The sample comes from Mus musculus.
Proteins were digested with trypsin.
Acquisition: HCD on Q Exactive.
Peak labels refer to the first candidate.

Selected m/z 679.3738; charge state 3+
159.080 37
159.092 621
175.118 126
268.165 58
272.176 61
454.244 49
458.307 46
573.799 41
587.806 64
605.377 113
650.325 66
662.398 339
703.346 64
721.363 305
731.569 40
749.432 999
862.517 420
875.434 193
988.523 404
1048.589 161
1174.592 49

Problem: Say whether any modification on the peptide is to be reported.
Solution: No, none.

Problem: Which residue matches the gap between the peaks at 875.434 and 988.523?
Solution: A residue mass of 113.084, that of leucine or isoleucine (L/I), matches the observed gap of 113.089.

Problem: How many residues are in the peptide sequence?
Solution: Peptide length = 20 residues.

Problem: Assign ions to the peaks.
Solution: 175.118 -> y(1), 458.307 -> y(4), 605.377 -> y(5), 662.398 -> y(6), 749.432 -> y(7), 862.517 -> y(8), 1048.589 -> y(9), 650.325 -> b(7), 721.363 -> b(8), 875.434 -> b(10), 988.523 -> b(11), 1174.592 -> b(12), 587.806 -> b(12)^2, 703.346 -> b(8)-18, 268.165 -> int PGL, 454.244 -> int PGLW, 159.092 -> imm W

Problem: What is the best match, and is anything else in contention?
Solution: SPSHAGLAPGLWLSGFGLLR - 99%

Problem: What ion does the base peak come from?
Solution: The peak at m/z 749.432 is y(7): the last 7 residues (SGFGLLR), charge 1+.

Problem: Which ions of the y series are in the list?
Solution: y1, y4, y5, y6, y7, y8 and y9.